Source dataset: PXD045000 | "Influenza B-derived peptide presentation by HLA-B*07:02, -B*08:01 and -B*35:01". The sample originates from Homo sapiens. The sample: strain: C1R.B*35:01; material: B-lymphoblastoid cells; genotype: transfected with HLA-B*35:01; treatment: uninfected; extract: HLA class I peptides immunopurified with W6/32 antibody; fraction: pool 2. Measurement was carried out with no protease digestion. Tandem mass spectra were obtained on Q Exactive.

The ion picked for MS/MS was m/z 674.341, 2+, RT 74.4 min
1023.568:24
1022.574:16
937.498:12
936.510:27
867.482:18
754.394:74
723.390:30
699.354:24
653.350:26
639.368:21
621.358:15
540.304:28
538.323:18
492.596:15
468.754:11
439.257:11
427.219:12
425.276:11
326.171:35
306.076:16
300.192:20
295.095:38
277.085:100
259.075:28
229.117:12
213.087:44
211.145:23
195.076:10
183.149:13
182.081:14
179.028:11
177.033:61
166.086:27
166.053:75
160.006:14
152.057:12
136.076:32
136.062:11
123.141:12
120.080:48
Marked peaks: 166.053: y1 | 277.085: y2-H2O | 295.095: y2 | 300.192: int ISV | 326.171: int PID | 427.219: b4 | 439.257: int PIDL | 538.323: int PIDLV | 540.304: b5 | 621.358: b6-H2O | 639.368: b6 | 653.350: int PIDLVD | 754.394: b7 | 867.482: b8 | 936.510: b9-H2O
Ranked matches:
- TPIDLVDISVEM(ox): 0.99
Calculated monoisotopic mass: 1346.6639 Da
Bond coverage: 7 of 11
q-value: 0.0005
Organism: Homo sapiens
Order not fixed by the main ion series: T1-D4, S9-V10